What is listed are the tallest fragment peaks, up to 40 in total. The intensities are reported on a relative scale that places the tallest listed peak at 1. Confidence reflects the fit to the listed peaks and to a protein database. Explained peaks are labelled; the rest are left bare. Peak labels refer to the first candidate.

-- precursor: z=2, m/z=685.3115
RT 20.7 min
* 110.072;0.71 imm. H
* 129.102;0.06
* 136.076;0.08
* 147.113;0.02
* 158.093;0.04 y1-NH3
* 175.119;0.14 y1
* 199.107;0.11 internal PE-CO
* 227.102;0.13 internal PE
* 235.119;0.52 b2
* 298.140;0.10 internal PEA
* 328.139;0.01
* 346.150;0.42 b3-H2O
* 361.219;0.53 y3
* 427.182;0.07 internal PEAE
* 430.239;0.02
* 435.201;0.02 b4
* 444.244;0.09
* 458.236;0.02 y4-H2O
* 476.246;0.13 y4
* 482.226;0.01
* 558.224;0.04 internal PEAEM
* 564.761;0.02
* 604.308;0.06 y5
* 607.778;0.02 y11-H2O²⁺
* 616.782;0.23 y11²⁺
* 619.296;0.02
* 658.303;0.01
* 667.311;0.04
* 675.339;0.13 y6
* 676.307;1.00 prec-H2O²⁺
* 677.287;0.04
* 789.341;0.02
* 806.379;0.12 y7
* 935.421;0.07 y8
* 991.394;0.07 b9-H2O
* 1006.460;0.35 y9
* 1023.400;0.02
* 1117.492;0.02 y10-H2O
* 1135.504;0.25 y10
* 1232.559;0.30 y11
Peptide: HPEAEMAQN[Deamidated]SVR [0.99]
Elemental formula: C55H88N18O21S; Explained intensity: 92%; Bonds covered: 10 of 11; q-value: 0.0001; Protein: Junction plakoglobin (JUP, P14923); Protein positions: 466-477; Neutral mass: 1368.608 Da

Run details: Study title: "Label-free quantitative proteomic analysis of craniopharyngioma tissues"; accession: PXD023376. The sample is from Homo sapiens. Digestion: trypsin. Instrument used: Q Exactive Plus. Fragmentation used: HCD.